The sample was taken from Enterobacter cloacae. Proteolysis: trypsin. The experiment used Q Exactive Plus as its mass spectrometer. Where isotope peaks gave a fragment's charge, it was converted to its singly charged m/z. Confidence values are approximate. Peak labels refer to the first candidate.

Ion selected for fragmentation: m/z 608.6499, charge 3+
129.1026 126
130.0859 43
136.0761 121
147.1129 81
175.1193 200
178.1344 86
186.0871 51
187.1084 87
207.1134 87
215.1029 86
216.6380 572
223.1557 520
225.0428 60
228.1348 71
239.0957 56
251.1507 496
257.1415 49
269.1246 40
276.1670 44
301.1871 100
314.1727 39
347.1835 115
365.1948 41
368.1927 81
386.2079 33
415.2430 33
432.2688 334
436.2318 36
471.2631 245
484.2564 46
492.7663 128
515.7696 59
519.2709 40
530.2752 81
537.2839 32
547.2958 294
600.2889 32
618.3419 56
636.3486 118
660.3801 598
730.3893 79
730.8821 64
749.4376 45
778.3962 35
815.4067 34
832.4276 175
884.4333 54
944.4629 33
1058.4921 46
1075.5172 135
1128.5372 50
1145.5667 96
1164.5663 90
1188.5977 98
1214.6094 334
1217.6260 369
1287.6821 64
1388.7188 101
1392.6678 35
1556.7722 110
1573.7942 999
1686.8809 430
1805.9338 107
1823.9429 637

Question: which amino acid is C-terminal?
Residue: arginine (R).

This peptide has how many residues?
Residues: 16.

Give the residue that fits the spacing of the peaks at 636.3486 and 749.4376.
The interval measures 113.0890 and matches leucine or isoleucine (L/I), residue mass 113.0841.

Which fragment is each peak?
1573.7942 y14
1823.9429 parent
660.3801 y5
216.6380 y3(2+)
223.1557 a2
251.1507 b2
1686.8809 y15
432.2688 y3
547.2958 y4
175.1193 y1
832.4276 y7
1075.5172 y9
636.3486 b6
347.1835 b3-18
1556.7722 y14-17
1388.7188 y12
1188.5977 y10
1164.5663 b11
530.2752 y4-17
228.1348 LN internal
618.3419 b6-18
186.0871 NA internal
1058.4921 y9-17
749.4376 b7
365.1948 b3
519.2709 b5-18
436.2318 b4
778.3962 y14-18(2+)
1392.6678 b13
815.4067 y7-17
386.2079 NATV internal
415.2430 y3-17
537.2839 b5

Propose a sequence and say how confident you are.
HLNATVINEGDIN[+0.9840]TRR, probability 99%

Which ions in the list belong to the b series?
b2, b3, b4, b5, b6, b7, b11 and b13.

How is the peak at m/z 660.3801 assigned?
m/z 660.3801 is identified as y5, representing the last 5 residues (INTRR), charge 1+.